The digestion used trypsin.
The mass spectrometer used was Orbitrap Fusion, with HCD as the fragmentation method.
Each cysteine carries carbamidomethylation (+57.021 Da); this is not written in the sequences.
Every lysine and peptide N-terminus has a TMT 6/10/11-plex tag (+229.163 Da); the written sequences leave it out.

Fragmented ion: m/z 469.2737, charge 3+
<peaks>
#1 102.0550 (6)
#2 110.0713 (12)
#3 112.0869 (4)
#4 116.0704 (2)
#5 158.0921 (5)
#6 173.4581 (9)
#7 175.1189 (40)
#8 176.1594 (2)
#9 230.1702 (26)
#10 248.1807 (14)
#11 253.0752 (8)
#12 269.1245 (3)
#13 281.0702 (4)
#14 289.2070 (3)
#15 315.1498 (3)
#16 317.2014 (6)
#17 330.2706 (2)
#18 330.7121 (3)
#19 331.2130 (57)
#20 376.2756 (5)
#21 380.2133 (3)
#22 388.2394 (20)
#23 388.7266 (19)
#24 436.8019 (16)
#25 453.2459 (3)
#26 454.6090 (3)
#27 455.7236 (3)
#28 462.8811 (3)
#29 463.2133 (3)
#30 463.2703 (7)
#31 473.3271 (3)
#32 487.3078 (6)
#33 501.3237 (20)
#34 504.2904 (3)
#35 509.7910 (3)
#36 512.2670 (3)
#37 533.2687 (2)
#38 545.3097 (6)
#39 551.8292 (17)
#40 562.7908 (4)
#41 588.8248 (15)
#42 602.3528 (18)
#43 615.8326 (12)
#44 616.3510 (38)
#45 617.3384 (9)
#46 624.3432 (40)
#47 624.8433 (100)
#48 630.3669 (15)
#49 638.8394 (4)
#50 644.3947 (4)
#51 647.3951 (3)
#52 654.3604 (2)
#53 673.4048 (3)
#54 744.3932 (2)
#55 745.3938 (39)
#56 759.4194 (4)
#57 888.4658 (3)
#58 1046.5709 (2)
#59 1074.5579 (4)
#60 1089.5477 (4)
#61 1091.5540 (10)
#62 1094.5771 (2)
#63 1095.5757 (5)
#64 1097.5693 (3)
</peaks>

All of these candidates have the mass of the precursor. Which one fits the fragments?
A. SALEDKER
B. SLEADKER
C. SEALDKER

Option A. Compare the matched b and y ions: 13 for A, 9 for B and 9 for C.

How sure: 99%
What each peak is:
175.1189 → y1
331.2130 → y3++
388.7266 → y4++
453.2459 → y5++
509.7910 → y6++
545.3097 → y7++
317.2014 → b1
388.2394 → b2
501.3237 → b3
630.3669 → b4
745.3938 → b5
551.8292 → b6++
616.3510 → b7++
158.0921 → y1-NH3
644.3947 → y3-NH3
759.4194 → y4-NH3
380.2133 → y4-NH3++
888.4658 → y5-NH3
289.2070 → a1
473.3271 → a3
463.2703 → precursor-H2O+++
487.3078 → int KE
102.0550 → imm. E
112.0869 → imm. R-NH3
230.1702 → intact tag